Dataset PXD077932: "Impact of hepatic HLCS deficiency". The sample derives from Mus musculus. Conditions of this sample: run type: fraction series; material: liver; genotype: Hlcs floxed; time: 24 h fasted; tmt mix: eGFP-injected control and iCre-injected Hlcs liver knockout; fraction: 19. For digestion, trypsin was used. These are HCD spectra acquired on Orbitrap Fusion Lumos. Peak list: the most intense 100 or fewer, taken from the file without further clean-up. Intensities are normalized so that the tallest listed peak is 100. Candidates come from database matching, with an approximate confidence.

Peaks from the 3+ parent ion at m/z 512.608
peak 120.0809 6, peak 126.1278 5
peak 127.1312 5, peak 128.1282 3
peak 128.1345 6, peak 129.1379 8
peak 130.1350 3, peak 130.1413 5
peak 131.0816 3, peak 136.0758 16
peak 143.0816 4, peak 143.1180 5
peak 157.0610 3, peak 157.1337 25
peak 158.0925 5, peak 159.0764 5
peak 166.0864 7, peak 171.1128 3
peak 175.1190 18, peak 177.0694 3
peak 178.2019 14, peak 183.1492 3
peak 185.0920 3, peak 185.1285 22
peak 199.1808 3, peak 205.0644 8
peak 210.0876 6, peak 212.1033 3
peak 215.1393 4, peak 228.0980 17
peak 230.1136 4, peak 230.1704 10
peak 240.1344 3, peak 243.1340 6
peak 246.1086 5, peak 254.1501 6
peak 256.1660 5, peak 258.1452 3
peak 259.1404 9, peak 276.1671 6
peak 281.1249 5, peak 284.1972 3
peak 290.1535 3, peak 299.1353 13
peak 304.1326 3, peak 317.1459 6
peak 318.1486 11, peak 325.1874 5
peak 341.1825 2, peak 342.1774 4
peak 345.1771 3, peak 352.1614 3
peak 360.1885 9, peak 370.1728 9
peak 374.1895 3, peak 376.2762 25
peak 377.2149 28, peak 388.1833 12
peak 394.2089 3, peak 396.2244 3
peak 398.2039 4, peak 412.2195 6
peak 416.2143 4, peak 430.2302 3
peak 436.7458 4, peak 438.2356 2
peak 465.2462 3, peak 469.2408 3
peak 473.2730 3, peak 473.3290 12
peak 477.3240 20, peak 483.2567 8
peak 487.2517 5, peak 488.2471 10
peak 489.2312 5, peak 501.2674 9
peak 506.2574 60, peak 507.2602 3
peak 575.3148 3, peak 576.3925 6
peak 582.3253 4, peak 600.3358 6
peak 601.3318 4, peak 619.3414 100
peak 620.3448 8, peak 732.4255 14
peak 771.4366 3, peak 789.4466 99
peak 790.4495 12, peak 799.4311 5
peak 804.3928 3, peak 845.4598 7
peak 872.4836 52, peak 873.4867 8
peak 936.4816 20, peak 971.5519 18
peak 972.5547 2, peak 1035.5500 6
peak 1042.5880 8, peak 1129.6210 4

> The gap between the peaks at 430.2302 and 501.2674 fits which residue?
For a gap of 71.0372, the match is alanine (A), with residue mass 71.0371.

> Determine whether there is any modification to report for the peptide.
Yes, the following: oxidation on M8.

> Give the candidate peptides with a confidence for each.
- IAASSAVM[Oxidation]GLIETTR: confident, 99%

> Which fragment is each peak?
175.1190 [y(1)], 276.1671 [y(2)], 377.2149 [y(3)], 506.2574 [y(4)], 619.3414 [y(5)], 732.4255 [y(6)], 789.4466 [y(7)], 936.4816 [y(8)], 1035.5500 [y(9)], 185.1285 [b(2)], 256.1660 [b(3)], 430.2302 [b(5)], 501.2674 [b(6)], 600.3358 [b(7)], 804.3928 [b(9)], 158.0925 [y(1)-NH3], 259.1404 [y(2)-NH3], 360.1885 [y(3)-NH3], 488.2471 [y(4)-H2O], 489.2312 [y(4)-NH3], 601.3318 [y(5)-H2O], 771.4366 [y(7)-H2O], 872.4836 [y(8)-CH4SO], 971.5519 [y(9)-CH4SO], 1042.5880 [y(10)-CH4SO], 1129.6210 [y(11)-CH4SO], 325.1874 [b(4)-H2O], 412.2195 [b(5)-H2O], 483.2567 [b(6)-H2O], 582.3253 [b(7)-H2O], 157.1337 [a(2)], 473.2730 [a(6)], 131.0816 [internal-AS-CO], 143.0816 [internal-AA], 143.1180 [internal-AV-CO], 159.0764 [internal-AS], 171.1128 [internal-AV], 177.0694 [internal-M[Oxidation]G-CO], 205.0644 [internal-M[Oxidation]G], 212.1033 [internal-AAS-H2O], 215.1393 [internal-IE-CO], 228.0980 [internal-ASS-H2O], 230.1136 [internal-AAS], 240.1344 [internal-SAV-H2O], 243.1340 [internal-IE], 246.1086 [internal-ASS], 258.1452 [internal-SAV], 284.1972 [internal-GLI], 304.1326 [internal-VM[Oxidation]G], 317.1459 [internal-AASS], 318.1486 [internal-AVM[Oxidation]], 345.1771 [internal-SSAV], 126.1278 [reporter ion], 127.1312 [reporter ion], 128.1282 [reporter ion], 128.1345 [reporter ion], 129.1379 [reporter ion], 130.1350 [reporter ion], 130.1413 [reporter ion], 507.2602 [y(4) isotope], 620.3448 [y(5) isotope], 790.4495 [y(7) isotope], 873.4867 [y(8)-CH4SO isotope], 972.5547 [y(9)-CH4SO isotope]

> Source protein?
Enoyl-CoA hydratase domain-containing protein 2, mitochondrial (Echdc2, Q3TLP5), residues 155 to 169.